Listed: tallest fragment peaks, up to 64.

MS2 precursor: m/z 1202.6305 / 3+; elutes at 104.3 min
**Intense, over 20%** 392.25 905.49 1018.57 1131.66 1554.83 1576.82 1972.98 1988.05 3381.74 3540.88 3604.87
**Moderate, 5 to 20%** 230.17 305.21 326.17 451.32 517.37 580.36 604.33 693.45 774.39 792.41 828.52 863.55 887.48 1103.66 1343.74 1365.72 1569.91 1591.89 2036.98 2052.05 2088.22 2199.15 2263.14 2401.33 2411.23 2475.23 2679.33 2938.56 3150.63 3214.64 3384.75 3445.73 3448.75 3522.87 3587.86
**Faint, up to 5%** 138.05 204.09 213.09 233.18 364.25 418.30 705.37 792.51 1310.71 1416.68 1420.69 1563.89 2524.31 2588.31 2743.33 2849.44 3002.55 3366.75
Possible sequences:
- (+304.21)-SPDTSLLLPDLLPM(+15.99)TDPFGSTSDAVIEK(+304.21) with a sodium ion in place of a proton (+21.982 Da) (unlocalised) - 75%
- (+304.21)-SPDTSLLLPDLLP(+15.99)MTDPFGSTSDAVIEK(+304.21) plus a sodium ion in place of a proton (+21.982 Da), site not determined - 15%
From protein: AP2-associated protein kinase 1 (Aak1, P0C1X8); Species: Rattus norvegicus
Peak assignments for the leading candidate: 451.32: y1 +K(+304.21) | 580.36: y2 +E | 693.45: y3 +I | 792.51: y4 +V | 863.55: y5 +A | 1310.71: y10 | 1554.83: y12 +PF | 2036.98: y16 | 2263.14: y18 +LL | 2475.23: y20 +PD | 2588.31: y21 +L | 3002.55: y25 | 3214.64: y27 +PD | 392.25: b1 +(+304.21)-S | 604.33: b3 +PD | 705.37: b4 +T | 792.41: b5 +S | 905.49: b6 +L | 1018.57: b7 +L | 1131.66: b8 +L | 1343.74: b10 +PD | 1569.91: b12 +LL | 2052.05: b16 | 2743.33: b23 | 1972.98: y16-CH4SO | 2199.15: y18-CH4SO | 2411.23: y20-CH4SO | 2524.31: y21-CH4SO | 2938.56: y25-CH4SO | 3150.63: y27-CH4SO | 774.39: b5-H2O | 887.48: b6-H2O | 1988.05: b16-CH4SO | 2679.33: b23-CH4SO | 2849.44: b25-CH4SO | 364.25: a1 | 1103.66: a8 | 326.17: internal LPD | 305.21: intact tag

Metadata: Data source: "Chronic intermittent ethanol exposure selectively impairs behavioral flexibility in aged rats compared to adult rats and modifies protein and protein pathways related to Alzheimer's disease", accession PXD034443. The sample is from Rattus norvegicus. Sample details: material: hippocampus; time: aged (70 weeks old at start); tmt mix: ethanol gavage and water gavage rats; fraction: 2. Proteins were digested with trypsin. The peptides were measured on Q Exactive HF.